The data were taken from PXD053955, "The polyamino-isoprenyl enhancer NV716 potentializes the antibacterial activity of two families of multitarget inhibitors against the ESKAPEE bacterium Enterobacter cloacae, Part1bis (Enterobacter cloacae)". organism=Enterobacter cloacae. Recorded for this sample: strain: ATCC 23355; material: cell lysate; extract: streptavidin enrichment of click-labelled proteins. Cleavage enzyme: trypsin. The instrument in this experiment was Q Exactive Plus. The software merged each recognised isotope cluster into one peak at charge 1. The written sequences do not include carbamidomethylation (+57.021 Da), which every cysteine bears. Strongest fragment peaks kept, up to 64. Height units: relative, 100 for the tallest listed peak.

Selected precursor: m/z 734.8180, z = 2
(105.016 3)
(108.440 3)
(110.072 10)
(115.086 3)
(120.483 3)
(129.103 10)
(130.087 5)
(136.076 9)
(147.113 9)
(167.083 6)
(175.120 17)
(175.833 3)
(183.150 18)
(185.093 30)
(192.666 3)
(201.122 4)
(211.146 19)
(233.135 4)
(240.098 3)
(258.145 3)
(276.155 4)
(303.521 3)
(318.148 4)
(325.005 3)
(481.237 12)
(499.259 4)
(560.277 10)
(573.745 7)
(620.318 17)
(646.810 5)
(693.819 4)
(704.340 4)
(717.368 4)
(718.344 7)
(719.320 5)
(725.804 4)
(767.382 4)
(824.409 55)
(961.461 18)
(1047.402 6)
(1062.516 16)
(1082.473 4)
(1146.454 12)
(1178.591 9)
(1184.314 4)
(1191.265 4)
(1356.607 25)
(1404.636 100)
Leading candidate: SGM[Oxidation]DTHGFGMASVR
Estimated confidence: highly likely
Next best: n/a
Formula: C59H93N19O21S2; Theoretical neutral mass: 1467.6235 Da; Cleavages seen: 6 of 13; Protein match: 2-amino-3-ketobutyrate coenzyme A ligase (kbl, A0A7H8UBI7); Protein's organism: Enterobacter cloacae; Order not shown by the fragments: S1-D4, G9-V13
Annotated peaks:
y1: 175.120
y6: 620.318
y7: 767.382
y8: 824.409
y9: 961.461
y9^2: 481.237
y10: 1062.516
int ASV: 258.145
immonium H: 110.072